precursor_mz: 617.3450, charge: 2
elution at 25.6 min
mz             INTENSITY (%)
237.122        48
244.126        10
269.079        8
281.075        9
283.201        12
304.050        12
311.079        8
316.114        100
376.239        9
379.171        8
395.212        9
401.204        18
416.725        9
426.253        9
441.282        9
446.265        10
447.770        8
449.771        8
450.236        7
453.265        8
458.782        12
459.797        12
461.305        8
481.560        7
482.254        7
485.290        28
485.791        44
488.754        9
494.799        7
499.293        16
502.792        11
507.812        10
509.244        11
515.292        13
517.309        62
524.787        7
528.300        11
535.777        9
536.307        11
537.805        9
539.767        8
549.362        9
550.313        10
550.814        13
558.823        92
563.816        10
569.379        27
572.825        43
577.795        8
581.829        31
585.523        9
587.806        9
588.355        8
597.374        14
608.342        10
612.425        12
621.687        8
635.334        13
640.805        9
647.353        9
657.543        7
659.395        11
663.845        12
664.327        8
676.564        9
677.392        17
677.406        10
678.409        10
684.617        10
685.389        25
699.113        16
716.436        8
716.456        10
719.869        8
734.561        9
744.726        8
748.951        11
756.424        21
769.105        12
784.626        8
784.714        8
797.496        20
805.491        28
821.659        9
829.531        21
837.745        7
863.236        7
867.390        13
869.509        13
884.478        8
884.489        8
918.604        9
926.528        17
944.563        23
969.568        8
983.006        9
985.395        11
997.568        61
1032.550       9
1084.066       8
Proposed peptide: AEDIKKAIGAFA
Probability: 99%
PTMs: none
Matched intensity: 35%
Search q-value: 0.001
Taxon: Mus musculus
Assigned peaks: 237.12 y(2) | 677.39 y(7) | 805.49 y(8) | 459.80 y(9)²⁺ | 517.31 y(10)²⁺ | 581.83 y(11)²⁺ | 316.11 b(3) | 685.39 b(6) | 756.42 b(7) | 869.51 b(8) | 926.53 b(9) | 997.57 b(10) | 499.29 b(10)²⁺ | 572.83 b(11)²⁺ | 426.25 b(8)-H2O²⁺ | 563.82 b(11)-H2O²⁺ | 969.57 a(10) | 608.34 p-H2O²⁺

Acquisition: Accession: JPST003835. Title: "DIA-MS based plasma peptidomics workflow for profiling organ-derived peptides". The sample was sourced from Mus musculus. Conditions of this sample: material: muscle; extract: endogenous peptide extract. The peptides were not produced by a protease digestion step. Run on timsTOF HT.